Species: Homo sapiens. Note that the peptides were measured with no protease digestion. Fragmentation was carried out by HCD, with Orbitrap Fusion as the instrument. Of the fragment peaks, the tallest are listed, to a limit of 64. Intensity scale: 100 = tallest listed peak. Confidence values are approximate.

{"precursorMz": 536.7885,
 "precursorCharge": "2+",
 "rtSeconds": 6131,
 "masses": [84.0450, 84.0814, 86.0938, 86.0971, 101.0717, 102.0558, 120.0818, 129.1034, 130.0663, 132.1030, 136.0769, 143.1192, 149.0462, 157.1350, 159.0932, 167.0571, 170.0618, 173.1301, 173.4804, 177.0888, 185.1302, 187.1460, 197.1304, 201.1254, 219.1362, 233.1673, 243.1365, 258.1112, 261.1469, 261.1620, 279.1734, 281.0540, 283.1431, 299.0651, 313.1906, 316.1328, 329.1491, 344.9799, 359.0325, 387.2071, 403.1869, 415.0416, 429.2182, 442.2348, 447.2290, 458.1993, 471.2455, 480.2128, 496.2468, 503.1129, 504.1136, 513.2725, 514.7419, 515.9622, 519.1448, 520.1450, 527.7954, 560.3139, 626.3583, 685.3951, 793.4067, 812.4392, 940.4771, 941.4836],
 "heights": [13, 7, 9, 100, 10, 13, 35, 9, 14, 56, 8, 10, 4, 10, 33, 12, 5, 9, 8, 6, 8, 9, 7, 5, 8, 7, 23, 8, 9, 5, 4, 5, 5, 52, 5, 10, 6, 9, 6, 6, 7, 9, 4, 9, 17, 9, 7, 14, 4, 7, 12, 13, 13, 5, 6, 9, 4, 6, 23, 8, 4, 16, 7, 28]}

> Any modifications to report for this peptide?
No, none to report.

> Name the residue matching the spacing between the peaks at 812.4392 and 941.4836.
Gap of 129.0444 observed, consistent with residue mass 129.0426 for glutamate (E).

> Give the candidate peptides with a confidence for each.
ALQEALWEL
Confidence: 0.99

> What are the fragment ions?
imm. L/I (86.0971) | y1 (132.1030) | imm. W (159.0932) | b8 (941.4836) | y2-H2O (243.1365) | b6 (626.3583) | y3 (447.2290) | b7 (812.4392) | imm. E-H2O (84.0450) | imm. E (102.0558) | b5 (513.2725) | a2 (157.1350) | internal WE (316.1328) | imm. Q (101.0717) | b4 (442.2348) | y2 (261.1469) | b2 (185.1302) | internal QE (258.1112) | y4 (560.3139) | internal QEA (329.1491) | b3 (313.1906) | y3-H2O (429.2182) | b5-NH3 (496.2468)